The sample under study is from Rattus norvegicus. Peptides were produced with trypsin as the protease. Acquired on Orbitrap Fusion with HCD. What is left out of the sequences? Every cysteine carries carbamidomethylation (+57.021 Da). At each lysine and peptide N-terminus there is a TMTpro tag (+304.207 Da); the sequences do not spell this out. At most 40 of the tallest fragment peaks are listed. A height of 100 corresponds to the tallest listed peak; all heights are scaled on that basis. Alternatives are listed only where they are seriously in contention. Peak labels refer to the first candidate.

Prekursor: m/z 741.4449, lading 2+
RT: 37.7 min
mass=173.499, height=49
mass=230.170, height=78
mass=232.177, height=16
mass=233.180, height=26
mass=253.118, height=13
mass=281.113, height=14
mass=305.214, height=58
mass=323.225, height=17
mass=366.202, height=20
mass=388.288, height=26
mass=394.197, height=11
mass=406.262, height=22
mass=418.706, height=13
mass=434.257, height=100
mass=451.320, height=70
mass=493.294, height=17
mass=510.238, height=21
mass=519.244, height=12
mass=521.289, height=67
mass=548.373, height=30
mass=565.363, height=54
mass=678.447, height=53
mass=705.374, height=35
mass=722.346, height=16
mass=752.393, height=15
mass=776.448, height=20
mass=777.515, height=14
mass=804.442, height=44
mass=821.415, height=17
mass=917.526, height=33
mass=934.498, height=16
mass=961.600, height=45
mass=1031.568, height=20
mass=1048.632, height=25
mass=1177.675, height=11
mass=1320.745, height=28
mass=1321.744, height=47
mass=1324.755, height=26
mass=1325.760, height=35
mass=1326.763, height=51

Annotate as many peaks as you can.
451.32 y1+ +K, 565.36 y2+ +N, 678.45 y3+ +L, 777.52 y4+ +V, 961.60 y6+ +PS, 1048.63 y7+ +S, 434.26 b1+ +E, 521.29 b2+ +S, 705.37 b4+ +PS, 804.44 b5+ +V, 917.53 b6+ +L, 1031.57 b7+ +N, 406.26 a1+, 493.29 a2+, 776.45 a5+, 305.21 tag ion

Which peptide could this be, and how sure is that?
1. ESPSVLNK | 99%